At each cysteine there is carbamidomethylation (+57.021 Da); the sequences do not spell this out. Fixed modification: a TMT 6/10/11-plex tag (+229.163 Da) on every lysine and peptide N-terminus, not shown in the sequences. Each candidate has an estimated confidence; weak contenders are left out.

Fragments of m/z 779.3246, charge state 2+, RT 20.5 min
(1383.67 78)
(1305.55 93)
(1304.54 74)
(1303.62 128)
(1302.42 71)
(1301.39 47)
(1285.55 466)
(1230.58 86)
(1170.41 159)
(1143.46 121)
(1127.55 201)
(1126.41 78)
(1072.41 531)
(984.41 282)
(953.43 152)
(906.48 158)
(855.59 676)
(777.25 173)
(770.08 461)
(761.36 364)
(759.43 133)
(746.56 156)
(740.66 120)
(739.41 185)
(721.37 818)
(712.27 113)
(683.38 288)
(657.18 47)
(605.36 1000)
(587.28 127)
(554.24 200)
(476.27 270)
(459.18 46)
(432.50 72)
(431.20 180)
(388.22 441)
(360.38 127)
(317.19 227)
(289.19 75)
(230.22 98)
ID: SAPS(+79.97)EGDEWDR 0.99
Modifications: phosphorylation on S4
Chemical formula: C59[13C]4H94N16[15N]O27P
Explained intensity: 58%
Bond coverage: 7 of 10
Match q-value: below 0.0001
Protein's organism: Homo sapiens
Assigned peaks: y4 at 605.36; y9-H3PO4 at 1072.41; b10-H3PO4 at 1285.55; parent-H2O^2 at 770.08; b2 at 388.22; b5-H3PO4 at 683.38; b8-H3PO4 at 984.41; y3 at 476.27; b1 at 317.19; b4-H3PO4 at 554.24; y6 at 777.25; y9 at 1170.41; y7 at 906.48; b7 at 953.43; y4-H2O at 587.28; y10-H3PO4 at 1143.46; b10 at 1383.67; a1 at 289.19; y3-NH3 at 459.18

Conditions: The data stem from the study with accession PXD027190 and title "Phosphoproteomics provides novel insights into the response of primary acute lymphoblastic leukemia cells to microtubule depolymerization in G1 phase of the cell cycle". Taxon: Homo sapiens. Recorded for this sample: strain: ALL-5 primary acute lymphoblastic leukemia cells; material: cells (G1 phase, elutriated); health: acute lymphoblastic leukemia; medium: Iscove's Modified Dulbecco's Medium with supplements; extract: phosphopeptide enriched (TiO2 and Fe-NTA). Proteolytic enzyme: trypsin. What were the spectra measured on? Orbitrap Fusion Lumos. Low-resolution MS/MS; allow 0.5 m/z on fragment masses.